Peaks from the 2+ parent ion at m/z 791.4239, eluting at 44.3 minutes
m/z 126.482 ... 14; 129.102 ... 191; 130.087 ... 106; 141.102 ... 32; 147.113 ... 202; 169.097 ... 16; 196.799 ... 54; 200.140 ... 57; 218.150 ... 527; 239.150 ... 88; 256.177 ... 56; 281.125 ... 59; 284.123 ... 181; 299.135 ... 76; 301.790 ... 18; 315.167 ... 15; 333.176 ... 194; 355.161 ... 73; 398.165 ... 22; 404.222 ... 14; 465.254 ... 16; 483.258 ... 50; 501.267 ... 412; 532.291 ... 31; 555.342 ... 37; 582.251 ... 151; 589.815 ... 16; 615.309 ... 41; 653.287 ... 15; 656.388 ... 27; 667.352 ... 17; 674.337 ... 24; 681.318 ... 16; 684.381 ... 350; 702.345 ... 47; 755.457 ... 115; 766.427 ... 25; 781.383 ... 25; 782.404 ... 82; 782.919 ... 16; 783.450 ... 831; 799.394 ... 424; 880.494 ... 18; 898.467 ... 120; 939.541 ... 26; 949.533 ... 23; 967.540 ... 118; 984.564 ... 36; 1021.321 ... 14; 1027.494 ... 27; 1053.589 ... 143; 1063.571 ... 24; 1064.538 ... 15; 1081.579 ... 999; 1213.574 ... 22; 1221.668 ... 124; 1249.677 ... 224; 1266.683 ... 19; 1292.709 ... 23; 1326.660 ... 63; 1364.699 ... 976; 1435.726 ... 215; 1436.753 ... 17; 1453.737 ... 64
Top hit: VRLWEVPSNPADAK
Reliability: 0.99
Other possibilities: n/a
Molecular formula: C71H112N20O21 | Precursor mass error: +1.4 ppm | Intensity explained: 96% | Backbone bonds with an ion: 12 of 13 | Species: Sordaria macrospora
Identified fragments: b9+ 1081.579, b12+ 1364.699, b6+ 783.450, y2+ 218.150, y8+ 799.394, y5+ 501.267, b5+ 684.381, b11+ 1249.677, b13+ 1435.726, y1+ 147.113, y3+ 333.176, y1-H2O+ 129.102, internal PAD 284.123, internal PSNPAD 582.251, a9+ 1053.589, a11+ 1221.668, y9+ 898.467, b8+ 967.540, a6+ 755.457, y1-NH3+ 130.087, b2-NH3+ 239.150, precursor-H2O++ 782.404, internal PSN 299.135, internal PADA 355.161, y12+ 1326.660, internal PSN-H2O 281.125, y2-H2O+ 200.140, b2+ 256.177, y5-H2O+ 483.258, y7+ 702.345, y6+ 615.309, b4+ 555.342, internal PA-CO 141.102, b9-H2O++ 532.291, a5+ 656.388, y10+ 1027.494, a8+ 939.541, b6-NH3+ 766.427, y8-H2O+ 781.383, b12-NH3++ 674.337, b9-H2O+ 1063.571, b8-H2O+ 949.533, internal NPAD 398.165, y11+ 1213.574, b7+ 880.494, b5-NH3+ 667.352, internal PA 169.097, precursor-NH3++ 782.919, b10++ 589.815, b9-NH3+ 1064.538, y3-H2O+ 315.167, y4+ 404.222

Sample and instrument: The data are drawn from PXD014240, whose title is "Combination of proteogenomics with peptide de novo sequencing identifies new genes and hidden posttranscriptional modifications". The sample was taken from Sordaria macrospora. Sample conditions: strain: R19027 (wild type); genotype: wild type; genome: PRJNA391581; material: mycelium; time: 7 days; medium: BMM liquid medium; method: trypsin digestion, pH 8. Protease used: trypsin.